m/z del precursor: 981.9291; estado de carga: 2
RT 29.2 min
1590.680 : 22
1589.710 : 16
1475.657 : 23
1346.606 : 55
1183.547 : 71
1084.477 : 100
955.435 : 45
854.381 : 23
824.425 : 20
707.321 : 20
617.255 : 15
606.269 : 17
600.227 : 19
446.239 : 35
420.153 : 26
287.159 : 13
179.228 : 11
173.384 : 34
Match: TGSQNEYVETFTC[Carbamidomethyl]PSSR
Reliability: almost certain
Modifications: carbamidomethylation on C13
Elemental formula: C81H123N23O32S
Monoisotopic mass: 1961.8425 Da
Precursor mass error: +0.6 ppm
Bond coverage: 10 of 16
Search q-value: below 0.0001
Protein match: DUF4232 domain-containing protein (FEAC_09000, A0A0D8FWI2)
Neutral mass: 1961.844 Da
Order not fixed by the main ion series: T1-Q4, P14-R17
Ion assignments:
1590.680 : 22 <unknown>
1589.710 : 16 <y13>
1475.657 : 23 <y12>
1346.606 : 55 <y11>
1183.547 : 71 <y10>
1084.477 : 100 <y9>
955.435 : 45 <y8>
854.381 : 23 <y7>
824.425 : 20 <unknown>
707.321 : 20 <y6>
617.255 : 15 <b6>
606.269 : 17 <y5>
600.227 : 19 <b6-NH3>
446.239 : 35 <y4>
420.153 : 26 <unknown>
287.159 : 13 <unknown>
179.228 : 11 <unknown>
173.384 : 34 <unknown>

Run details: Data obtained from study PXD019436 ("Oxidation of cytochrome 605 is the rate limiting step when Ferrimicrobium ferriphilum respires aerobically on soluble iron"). Taxonomy: Ferrimicrobium acidiphilum DSM 19497. Sample conditions: strain: DSM 19497; material: cells. Proteolytic enzyme: trypsin. Fragmentation: HCD; instrument: Orbitrap Fusion.